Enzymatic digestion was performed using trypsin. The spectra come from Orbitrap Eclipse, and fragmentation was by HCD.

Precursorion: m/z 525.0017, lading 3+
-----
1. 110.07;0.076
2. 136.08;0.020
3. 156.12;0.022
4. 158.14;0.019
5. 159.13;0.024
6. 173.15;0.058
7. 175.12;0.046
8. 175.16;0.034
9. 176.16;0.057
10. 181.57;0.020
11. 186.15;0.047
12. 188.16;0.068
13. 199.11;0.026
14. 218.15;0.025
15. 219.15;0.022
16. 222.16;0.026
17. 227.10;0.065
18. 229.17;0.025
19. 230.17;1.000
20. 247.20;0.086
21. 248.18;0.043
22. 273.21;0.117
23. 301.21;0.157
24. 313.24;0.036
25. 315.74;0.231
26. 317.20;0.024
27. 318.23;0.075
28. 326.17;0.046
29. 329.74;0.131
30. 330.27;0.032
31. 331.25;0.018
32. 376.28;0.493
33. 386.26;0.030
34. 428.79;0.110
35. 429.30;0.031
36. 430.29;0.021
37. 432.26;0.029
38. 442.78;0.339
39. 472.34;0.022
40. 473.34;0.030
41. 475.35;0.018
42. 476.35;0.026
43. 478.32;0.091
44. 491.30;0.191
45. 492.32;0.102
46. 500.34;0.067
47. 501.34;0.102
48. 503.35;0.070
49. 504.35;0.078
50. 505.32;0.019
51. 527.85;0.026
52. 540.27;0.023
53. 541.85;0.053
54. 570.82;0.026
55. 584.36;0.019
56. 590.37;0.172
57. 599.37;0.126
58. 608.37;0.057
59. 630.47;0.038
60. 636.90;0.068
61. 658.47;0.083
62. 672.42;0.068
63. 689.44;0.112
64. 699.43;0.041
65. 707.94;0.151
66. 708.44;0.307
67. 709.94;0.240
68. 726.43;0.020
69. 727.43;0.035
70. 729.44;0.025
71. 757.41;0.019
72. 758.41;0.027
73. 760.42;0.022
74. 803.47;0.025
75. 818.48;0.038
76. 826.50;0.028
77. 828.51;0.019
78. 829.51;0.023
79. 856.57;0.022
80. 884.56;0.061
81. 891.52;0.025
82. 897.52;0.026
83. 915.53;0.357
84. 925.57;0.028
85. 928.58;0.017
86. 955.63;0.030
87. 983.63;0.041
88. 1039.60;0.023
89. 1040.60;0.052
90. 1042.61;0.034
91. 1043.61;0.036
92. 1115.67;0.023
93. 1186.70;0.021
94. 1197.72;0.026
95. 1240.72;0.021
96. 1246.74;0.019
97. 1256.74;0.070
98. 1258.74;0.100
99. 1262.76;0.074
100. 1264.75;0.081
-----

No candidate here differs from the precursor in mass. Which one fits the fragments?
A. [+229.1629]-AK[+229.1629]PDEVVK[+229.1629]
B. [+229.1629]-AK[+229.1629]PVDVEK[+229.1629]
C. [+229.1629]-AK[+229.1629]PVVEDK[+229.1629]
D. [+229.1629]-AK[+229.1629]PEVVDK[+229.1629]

D fits best. b and y ion matches: 10 for A, 10 for B, 11 for C and 17 for D.

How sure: 99%
Ions assigned: 376.28 -> y1, 491.30 -> y2, 590.37 -> y3, 689.44 -> y4, 818.48 -> y5, 915.53 -> y6, 636.90 -> y7(2+), 301.21 -> b1, 658.47 -> b2, 329.74 -> b2(2+), 884.56 -> b4, 442.78 -> b4(2+), 983.63 -> b5, 492.32 -> b5(2+), 541.85 -> b6(2+), 1197.72 -> b7, 599.37 -> b7(2+), 672.42 -> y4-17, 897.52 -> y6-18, 273.21 -> a1, 630.47 -> a2, 856.57 -> a4, 955.63 -> a5, 326.17 -> internal PEV, 540.27 -> internal PEVVD, 584.36 -> internal K[+229.1629]PE, 230.17 -> whole tag